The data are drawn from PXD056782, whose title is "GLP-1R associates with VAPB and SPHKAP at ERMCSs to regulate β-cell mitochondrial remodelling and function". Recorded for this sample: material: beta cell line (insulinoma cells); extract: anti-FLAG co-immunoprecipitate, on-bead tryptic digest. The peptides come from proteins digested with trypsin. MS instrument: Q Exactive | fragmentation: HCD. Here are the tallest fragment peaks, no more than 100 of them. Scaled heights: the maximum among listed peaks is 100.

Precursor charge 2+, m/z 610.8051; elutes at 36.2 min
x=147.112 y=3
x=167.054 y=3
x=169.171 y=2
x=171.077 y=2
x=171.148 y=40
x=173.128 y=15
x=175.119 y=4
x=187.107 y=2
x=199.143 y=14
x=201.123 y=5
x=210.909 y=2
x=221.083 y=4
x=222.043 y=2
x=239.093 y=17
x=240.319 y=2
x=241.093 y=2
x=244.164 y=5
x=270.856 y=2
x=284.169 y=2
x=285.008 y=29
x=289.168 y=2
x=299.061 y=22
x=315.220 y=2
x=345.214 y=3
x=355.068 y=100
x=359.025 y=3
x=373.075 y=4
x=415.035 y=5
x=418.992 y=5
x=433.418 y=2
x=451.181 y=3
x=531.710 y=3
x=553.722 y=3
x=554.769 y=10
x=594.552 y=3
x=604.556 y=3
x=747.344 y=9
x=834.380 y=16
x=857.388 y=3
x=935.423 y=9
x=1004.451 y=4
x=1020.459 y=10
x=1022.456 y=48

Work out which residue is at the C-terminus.
Lysine (K)

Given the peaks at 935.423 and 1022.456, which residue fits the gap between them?
The two peaks differ by 87.033; this matches serine (S), residue mass 87.032.

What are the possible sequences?
VVSTSGTEDTPK
How sure: 0.99

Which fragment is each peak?
- y1, 147.112
- y2, 244.164
- y3, 345.214
- y7, 747.344
- y8, 834.380
- y9, 935.423
- y10, 1022.456
- b2, 199.143
- y10-H2O, 1004.451
- a2, 171.148